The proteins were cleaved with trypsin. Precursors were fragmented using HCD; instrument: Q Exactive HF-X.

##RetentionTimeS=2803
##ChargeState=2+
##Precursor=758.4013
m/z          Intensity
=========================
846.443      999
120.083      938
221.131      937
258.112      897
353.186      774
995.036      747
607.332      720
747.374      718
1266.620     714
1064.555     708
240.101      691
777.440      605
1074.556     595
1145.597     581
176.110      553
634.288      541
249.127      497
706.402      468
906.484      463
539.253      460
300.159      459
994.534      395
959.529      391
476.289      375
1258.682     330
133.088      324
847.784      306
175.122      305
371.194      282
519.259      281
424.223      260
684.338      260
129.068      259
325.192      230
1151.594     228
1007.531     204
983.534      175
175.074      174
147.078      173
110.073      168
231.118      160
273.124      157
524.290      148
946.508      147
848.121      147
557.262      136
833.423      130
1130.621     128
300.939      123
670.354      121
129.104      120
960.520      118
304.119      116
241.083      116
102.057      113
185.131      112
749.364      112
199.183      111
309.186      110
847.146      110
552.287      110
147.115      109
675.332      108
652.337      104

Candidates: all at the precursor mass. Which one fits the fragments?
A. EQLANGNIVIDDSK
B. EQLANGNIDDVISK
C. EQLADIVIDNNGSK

Best fit: C
How many b and y ions match? 6 for A, 6 for B and 12 for C.

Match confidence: high, 90%
Ions assigned:
| m/z | ion |
|---|---|
| 102.057 | a1+ |
| 129.104 | y1-H2O+ |
| 147.115 | y1+ |
| 240.101 | b2-H2O+ |
| 241.083 | b2-NH3+ |
| 258.112 | b2+ |
| 300.159 | internal-LAD |
| 353.186 | b3-H2O+ |
| 371.194 | b3+ |
| 424.223 | b4-H2O+ |
| 519.259 | y5+ |
| 539.253 | b5-H2O+ |
| 557.262 | b5+ |
| 634.288 | y6+ |
| 652.337 | b6-H2O+ |
| 670.354 | b6+ |
| 747.374 | y7+ |
| 846.443 | y8+ |
| 959.529 | y9+ |
| 1074.556 | y10+ |
| 1145.597 | y11+ |
| 1258.682 | y12+ |